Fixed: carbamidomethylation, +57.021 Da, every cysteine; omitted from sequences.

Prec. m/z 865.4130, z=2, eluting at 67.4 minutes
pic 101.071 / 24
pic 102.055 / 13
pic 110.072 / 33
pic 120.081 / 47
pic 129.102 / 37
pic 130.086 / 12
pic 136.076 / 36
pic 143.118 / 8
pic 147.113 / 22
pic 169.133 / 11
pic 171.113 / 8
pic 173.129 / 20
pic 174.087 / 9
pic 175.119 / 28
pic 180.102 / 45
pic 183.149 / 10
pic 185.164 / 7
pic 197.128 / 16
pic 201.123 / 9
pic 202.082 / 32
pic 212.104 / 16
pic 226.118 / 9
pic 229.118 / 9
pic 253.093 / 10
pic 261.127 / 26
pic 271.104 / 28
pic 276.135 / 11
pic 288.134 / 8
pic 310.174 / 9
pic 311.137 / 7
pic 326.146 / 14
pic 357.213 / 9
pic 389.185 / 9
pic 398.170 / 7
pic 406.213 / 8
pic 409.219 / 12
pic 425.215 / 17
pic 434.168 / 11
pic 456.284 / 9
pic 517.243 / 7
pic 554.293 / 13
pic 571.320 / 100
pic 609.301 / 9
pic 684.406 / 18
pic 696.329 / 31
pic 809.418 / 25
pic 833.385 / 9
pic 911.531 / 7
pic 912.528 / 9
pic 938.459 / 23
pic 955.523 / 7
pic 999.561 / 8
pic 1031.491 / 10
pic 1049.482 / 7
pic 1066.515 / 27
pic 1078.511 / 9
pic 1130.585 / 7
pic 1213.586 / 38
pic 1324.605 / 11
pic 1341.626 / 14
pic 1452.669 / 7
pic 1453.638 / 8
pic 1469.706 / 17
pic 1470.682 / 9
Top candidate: IM(+15.99)QQFQELSAEFSR (99%)
Share of listed intensity explained: 35%; Backbone bonds with an ion: 10 of 13; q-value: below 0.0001; Protein match: Guanine nucleotide exchange protein SMCR8 (SMCR8, Q8TEV9); Protein's organism: Homo sapiens; Residues whose order the peaks leave open: I1-M2, A10-E11, F12-S13
Fragment ions:
101.071,Q immonium
102.055,E immonium
120.081,F immonium
175.119,y1
197.128,b2-64
261.127,b2
389.185,b3
409.219,y3
517.243,b4
609.301,y5
696.329,y6
809.418,y7
938.459,y8
1049.482,y9-17
1066.515,y9
1213.586,y10
1324.605,y11-17
1452.669,y12-17
1469.706,y12

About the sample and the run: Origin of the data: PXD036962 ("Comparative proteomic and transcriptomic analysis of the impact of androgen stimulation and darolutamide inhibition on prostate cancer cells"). Sampled organism(s): Homo sapiens. Conditions of this sample: strain: VCaP; material: prostate cancer cell line. Protease for the digest: trypsin. MS2 spectra: HCD, acquired on Q Exactive Plus.